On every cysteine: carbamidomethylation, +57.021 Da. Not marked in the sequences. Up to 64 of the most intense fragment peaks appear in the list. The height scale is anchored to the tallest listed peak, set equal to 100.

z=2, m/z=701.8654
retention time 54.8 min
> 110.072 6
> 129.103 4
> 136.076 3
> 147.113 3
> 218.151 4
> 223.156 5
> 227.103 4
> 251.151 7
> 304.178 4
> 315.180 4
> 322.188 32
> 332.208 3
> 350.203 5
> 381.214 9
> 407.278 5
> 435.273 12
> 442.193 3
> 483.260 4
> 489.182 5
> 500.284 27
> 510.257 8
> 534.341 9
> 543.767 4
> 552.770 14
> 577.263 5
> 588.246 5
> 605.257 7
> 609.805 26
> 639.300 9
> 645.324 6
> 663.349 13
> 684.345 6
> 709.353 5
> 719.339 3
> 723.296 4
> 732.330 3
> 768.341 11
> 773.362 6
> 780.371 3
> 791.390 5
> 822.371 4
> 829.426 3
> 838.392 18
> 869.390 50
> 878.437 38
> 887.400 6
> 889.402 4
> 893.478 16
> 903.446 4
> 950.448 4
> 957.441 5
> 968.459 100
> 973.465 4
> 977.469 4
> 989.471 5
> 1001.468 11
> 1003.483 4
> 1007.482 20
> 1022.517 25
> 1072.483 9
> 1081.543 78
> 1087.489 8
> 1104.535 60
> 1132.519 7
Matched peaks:
y8: 968.46
y9: 1081.54
y7: 869.39
b3: 322.19
y10^2: 609.81
b9: 1022.52
b8: 893.48
b4: 435.27
y6: 768.34
y5: 639.30
b5: 534.34
y3: 381.21
y4: 510.26
int HL: 251.15
y11^2: 645.32
imm. H: 110.07
int TEEE: 489.18
int HL-28: 223.16
a4: 407.28
y2: 218.15
y1-18: 129.10
y8-18: 950.45
b3-18: 304.18
y1: 147.11
imm. Y: 136.08
Best match: LAHLVTEEEYAK - 99%
Modified residues: none; Molecular formula: C63H99N15O21; Error: +1.6 ppm; Share of listed intensity explained: 56%; Backbone bonds with an ion: 11 of 11; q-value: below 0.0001; Measured neutral mass: 1401.716 Da
Another precursor seems to contribute: ISVPESQYPANAK [z=2] - y5 500.28, y6 663.35, y8 878.44, y9 1007.48, y10 1104.54

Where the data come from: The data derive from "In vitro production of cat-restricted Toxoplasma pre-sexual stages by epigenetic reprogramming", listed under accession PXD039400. Organisms in this study: Homo sapiens and Toxoplasma gondii RH. The digesting enzyme was trypsin. Tandem mass spectra were obtained on Q Exactive HF.